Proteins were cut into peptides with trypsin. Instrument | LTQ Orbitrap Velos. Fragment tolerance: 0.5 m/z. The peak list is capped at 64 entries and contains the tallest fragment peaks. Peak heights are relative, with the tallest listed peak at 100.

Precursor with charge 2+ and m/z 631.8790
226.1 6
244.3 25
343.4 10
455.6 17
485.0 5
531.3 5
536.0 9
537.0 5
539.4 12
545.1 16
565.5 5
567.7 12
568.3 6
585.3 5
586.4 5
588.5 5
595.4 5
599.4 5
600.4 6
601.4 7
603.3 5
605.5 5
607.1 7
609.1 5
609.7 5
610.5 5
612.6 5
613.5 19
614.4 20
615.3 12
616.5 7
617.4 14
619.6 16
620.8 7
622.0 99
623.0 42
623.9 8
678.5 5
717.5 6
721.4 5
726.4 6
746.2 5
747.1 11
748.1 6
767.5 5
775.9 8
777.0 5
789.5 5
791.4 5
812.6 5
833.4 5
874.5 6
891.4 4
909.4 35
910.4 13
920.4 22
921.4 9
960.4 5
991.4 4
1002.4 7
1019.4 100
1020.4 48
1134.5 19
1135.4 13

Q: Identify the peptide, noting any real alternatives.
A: KGPAPLNLEVPK, very high

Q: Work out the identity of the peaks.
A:
244.3,y2
343.4,y3
585.3,y5
909.4,y8
455.6,y8^2
539.4,y10^2
1134.5,y11
567.7,y11^2
678.5,b7
791.4,b8
920.4,b9
1019.4,b10
226.1,y2-H2O
891.4,y8-H2O
1002.4,b10-NH3
910.4,y8 iso1
921.4,b9 iso1
1020.4,b10 iso1
1135.4,y11 iso1

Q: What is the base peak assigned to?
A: m/z: 1019.4 | Ion: b10 | Description: the first 10 residues (KGPAPLNLEV), charge 1+

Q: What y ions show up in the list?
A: y2, y3, y5, y8, y10 and y11.

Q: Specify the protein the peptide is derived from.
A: Cytochrome b-c1 complex subunit Rieske, mitochondrial (BEMITA_LOCUS2088, A0A9P0A266), residues 252 to 263.